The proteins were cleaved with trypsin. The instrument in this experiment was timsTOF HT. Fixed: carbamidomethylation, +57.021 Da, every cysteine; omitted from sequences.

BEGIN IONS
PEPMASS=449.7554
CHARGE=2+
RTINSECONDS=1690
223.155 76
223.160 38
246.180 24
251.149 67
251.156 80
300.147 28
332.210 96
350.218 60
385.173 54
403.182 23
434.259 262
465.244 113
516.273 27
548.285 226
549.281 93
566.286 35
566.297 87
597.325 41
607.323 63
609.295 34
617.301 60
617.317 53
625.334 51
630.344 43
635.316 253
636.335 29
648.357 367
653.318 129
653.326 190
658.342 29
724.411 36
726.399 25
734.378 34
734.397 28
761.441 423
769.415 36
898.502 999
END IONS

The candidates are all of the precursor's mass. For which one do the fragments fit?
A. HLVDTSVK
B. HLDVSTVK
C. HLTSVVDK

The answer is A.

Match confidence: secure
Marked peaks:
- 223.16: a2
- 246.18: y2
- 251.15: b2
- 332.21: b3-H2O
- 350.22: b3
- 403.18: int VDTS
- 434.26: y4
- 465.24: b4
- 548.29: b5-H2O
- 549.28: y5
- 566.30: b5
- 625.33: a6
- 630.34: y6-H2O
- 635.32: b6-H2O
- 648.36: y6
- 653.33: b6
- 734.38: b7-H2O
- 761.44: y7
- 898.50: prec